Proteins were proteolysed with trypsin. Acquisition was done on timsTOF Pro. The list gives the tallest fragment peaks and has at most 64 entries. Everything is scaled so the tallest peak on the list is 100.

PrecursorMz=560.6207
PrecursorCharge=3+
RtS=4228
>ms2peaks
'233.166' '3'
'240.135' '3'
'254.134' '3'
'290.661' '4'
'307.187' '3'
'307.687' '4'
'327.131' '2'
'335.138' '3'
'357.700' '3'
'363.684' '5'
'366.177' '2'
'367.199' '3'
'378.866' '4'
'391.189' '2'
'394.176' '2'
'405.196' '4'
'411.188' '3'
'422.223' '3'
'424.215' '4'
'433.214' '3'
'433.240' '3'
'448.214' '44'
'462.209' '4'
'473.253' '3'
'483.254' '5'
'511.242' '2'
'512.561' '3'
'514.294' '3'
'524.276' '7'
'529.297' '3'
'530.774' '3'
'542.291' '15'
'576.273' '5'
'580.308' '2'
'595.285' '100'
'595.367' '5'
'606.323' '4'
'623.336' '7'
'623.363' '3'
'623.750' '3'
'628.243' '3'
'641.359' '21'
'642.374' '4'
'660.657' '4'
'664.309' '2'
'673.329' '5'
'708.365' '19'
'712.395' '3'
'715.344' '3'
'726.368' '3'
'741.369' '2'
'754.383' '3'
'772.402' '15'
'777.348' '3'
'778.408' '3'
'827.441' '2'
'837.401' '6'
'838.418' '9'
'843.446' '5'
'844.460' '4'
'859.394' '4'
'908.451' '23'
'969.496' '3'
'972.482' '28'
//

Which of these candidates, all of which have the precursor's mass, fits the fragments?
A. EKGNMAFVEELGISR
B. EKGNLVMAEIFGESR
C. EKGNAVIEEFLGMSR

Best fit: B
Ion types: b and y; matched: 0 for A, 12 for B and 1 for C.

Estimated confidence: very strong
Assignments:
- 595.29: y5
- 448.21: y4
- 972.48: b9
- 908.45: y8
- 641.36: b6
- 708.37: y6
- 772.40: b7
- 542.29: b5
- 524.28: b5-H2O
- 837.40: y7
- 843.45: b8
- 240.14: b2-H2O
- 514.29: a5
- 422.22: b8^2
- 754.38: b7-H2O
- 391.19: y3
- 511.24: y9-H2O^2